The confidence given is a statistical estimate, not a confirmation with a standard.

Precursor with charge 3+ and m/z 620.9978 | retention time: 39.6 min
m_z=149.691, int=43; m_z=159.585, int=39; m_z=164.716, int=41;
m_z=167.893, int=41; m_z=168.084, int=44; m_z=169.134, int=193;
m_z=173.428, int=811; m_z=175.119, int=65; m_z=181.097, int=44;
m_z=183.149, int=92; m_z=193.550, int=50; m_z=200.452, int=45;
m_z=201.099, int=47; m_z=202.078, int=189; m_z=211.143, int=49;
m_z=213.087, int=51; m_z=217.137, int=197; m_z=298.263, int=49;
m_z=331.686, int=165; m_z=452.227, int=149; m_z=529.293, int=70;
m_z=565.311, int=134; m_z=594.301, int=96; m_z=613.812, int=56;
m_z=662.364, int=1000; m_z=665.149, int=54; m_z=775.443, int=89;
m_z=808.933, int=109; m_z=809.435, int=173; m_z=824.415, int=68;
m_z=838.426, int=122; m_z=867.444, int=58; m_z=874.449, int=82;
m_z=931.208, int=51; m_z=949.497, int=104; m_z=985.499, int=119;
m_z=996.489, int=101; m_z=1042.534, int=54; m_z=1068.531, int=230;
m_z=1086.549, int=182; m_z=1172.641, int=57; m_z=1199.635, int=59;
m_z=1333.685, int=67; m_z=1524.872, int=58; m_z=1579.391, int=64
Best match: LMQRPPDFTLPLYNR
How sure: firm
Elemental formula: C85H133N23O22S
Error: -0.0 ppm
Intensity explained: 55%
Bond coverage: 10 of 14
Organism: Salmo salar
Residues whose order the peaks leave open: Q3-R4, P5-D7, Y13-N14
Peak identities: 175.119 y1 | 452.227 y3 | 565.311 y4 | 662.364 y5 | 331.686 y5^2 | 775.443 y6 | 808.933 y13^2 | 874.449 y14^2 | 529.293 b4 | 838.426 b7 | 985.499 b8 | 1086.549 b9 | 1199.635 b10 | 1068.531 b9-18 | 217.137 a2 | 183.149 LP-28 internal | 211.143 LP internal | 213.087 PD internal | 809.435 y13^2 isotope

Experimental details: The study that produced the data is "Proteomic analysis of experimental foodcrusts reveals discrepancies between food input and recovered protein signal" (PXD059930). Foodcrust extracted in 6 M GuHCl, reduced/alkylated (TCEP/CAA), SP3 bead clean-up, trypsin digestion, C18 ZipTip desalting; nanoLC C18 on Orbitrap Fusion, positive mode DDA top12, HCD. The enzyme used for digestion was trypsin. The peptide ions were fragmented by HCD; the mass spectrometer was Orbitrap Fusion.